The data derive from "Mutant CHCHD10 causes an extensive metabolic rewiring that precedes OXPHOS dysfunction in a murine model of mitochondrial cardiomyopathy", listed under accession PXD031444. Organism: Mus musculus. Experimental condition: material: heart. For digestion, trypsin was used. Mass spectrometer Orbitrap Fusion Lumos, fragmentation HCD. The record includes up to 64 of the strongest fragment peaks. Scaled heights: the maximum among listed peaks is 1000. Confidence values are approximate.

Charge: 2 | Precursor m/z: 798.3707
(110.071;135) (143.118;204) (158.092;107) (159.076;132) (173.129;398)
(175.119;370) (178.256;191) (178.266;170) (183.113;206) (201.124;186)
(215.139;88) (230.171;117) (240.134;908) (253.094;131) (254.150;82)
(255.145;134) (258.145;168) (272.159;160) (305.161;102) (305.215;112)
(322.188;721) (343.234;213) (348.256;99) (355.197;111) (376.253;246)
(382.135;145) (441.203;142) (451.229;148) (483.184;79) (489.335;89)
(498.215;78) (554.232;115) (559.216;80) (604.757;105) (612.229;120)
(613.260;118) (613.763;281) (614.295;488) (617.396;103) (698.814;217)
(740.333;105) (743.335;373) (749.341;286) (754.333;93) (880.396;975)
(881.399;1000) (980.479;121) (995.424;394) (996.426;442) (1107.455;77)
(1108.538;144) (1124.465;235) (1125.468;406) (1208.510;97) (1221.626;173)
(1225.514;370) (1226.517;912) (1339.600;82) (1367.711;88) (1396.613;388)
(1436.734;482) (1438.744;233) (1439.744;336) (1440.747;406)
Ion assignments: y1 +R 175.119; y2 +F 322.188; y3 +E 451.229; y4 +Y 614.295; y5 +E 743.335; y6 +H 880.396; y7 +D 995.424; y7^2 498.215; y8 +E 1124.465; y9 +T 1225.514; y9^2 613.260; b2 +VT 201.124; b3 +G 258.145; y1-17 158.092; y2-17 305.161; b2-18 183.113; b3-18 240.134; a2 173.129; int TG 159.076; int LT 215.139; int DH 253.094; int TGL-18 254.150; int TGL 272.159; int EDH 382.135; int TEDH 483.184; int HEYE 559.216; imm(H) 110.071; y6+i 881.399; y7+i 996.426
Peptide: VTGLTEDHEYEFR
Reliability: 99%
Lower-ranked matches: nothing close
PTMs: none
Formula: C70H102N18O25
Monoisotopic mass: 1594.7264 Da
Bonds covered: 11 of 12
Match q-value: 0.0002
Organism: Mus musculus